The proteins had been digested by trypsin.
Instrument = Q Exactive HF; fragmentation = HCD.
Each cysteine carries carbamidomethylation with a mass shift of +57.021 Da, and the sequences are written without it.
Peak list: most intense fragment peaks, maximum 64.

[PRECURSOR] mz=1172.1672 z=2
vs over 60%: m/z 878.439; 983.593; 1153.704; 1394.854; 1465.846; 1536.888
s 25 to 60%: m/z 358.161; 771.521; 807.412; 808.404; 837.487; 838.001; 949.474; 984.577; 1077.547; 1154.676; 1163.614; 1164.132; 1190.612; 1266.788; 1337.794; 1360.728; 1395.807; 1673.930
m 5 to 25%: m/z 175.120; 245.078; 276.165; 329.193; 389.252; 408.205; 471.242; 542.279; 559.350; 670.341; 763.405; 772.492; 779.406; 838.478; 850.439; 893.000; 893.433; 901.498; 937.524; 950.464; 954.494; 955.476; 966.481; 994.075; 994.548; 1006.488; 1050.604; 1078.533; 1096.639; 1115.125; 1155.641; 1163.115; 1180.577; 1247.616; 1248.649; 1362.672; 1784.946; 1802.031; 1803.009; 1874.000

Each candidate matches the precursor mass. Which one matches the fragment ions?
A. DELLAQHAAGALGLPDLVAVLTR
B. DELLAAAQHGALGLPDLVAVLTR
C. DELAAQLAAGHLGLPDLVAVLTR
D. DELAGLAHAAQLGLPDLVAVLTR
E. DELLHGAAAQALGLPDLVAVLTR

Final answer: A, DELLAQHAAGALGLPDLVAVLTR. Ion types: b and y; matched: 28 for A, 22 for B, 15 for C, 23 for D and 22 for E.

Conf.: almost certain
Identified fragments: 175.120 -> y1 | 245.078 -> b2 | 276.165 -> y2 | 358.161 -> b3 | 389.252 -> y3 | 471.242 -> b4 | 542.279 -> b5 | 559.350 -> y5 | 670.341 -> b6 | 771.521 -> y7 | 779.406 -> a7 | 807.412 -> b7 | 837.487 -> y17++ | 850.439 -> a8 | 878.439 -> b8 | 893.000 -> y18-NH3++ | 949.474 -> b9 | 983.593 -> y9 | 984.577 -> y20-H2O++ | 1006.488 -> b10 | 1077.547 -> b11 | 1153.704 -> y11 | 1190.612 -> b12 | 1247.616 -> b13 | 1266.788 -> y12 | 1337.794 -> y13 | 1360.728 -> b14 | 1394.854 -> y14 | 1465.846 -> y15 | 1536.888 -> y16 | 1784.946 -> b18 | 1802.031 -> y18